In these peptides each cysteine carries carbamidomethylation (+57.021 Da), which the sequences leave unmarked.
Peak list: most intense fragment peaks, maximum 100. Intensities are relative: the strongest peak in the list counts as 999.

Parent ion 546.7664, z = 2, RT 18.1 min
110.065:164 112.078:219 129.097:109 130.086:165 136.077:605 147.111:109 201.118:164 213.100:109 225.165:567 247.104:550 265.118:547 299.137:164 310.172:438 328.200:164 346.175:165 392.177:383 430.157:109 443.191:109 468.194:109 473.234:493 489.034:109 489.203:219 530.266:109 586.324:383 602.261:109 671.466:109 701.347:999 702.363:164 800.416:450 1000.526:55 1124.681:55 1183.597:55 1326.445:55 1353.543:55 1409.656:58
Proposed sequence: EYVDIYYK (99%)
Molecular formula: C53H73N9O16
Calculated mass: 1091.5175 Da
Share of listed intensity explained: 54%
Bond coverage: 6 of 7
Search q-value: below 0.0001
Observed mass: 1091.518 Da
Residues the ladder does not order: E1-Y2
What each peak is: 130.09 is y1-NH3 | 136.08 is imm Y | 147.11 is y1 | 265.12 is a2 | 310.17 is y2 | 392.18 is b3 | 473.23 is y3 | 586.32 is y4 | 701.35 is y5 | 800.42 is y6

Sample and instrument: Sample details: organism: Physcomitrella patens. Protease for the digest: trypsin. Acquisition instrument: TripleTOF 5600.